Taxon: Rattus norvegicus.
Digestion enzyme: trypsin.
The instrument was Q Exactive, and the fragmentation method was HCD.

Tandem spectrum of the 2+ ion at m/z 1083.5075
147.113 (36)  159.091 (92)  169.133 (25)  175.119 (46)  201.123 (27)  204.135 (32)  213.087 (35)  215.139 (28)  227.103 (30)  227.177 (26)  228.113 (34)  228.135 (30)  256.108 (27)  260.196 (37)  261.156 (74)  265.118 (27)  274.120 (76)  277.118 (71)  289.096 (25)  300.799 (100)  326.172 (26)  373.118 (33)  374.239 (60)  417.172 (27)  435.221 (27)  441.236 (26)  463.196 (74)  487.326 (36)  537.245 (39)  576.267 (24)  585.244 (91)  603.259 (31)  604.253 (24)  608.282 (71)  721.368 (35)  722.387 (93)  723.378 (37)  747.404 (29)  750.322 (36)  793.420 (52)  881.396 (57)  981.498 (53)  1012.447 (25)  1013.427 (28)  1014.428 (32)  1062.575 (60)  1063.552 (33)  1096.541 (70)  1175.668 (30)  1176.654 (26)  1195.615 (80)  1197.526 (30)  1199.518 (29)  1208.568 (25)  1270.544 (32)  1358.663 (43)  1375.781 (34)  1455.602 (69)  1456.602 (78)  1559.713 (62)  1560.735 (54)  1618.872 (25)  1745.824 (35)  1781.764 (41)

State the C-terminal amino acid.
Residue: lysine (K).

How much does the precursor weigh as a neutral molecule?
Mass (neutral) 2165.000 Da, computed as (m/z − 1.00728) × 2.

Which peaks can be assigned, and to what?
- 147.113: y_1
- 204.135: y_2
- 261.156: y_3
- 374.239: y_4
- 487.326: y_5
- 747.404: y_7
- 981.498: y_9
- 1096.541: y_10
- 1195.615: y_11
- 1358.663: y_12
- 1559.713: y_14
- 1745.824: y_16
- 274.120: b_3-H2O
- 228.135: internal-LGG

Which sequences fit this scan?
GSFESVNSYVDSFMELLGGK - secure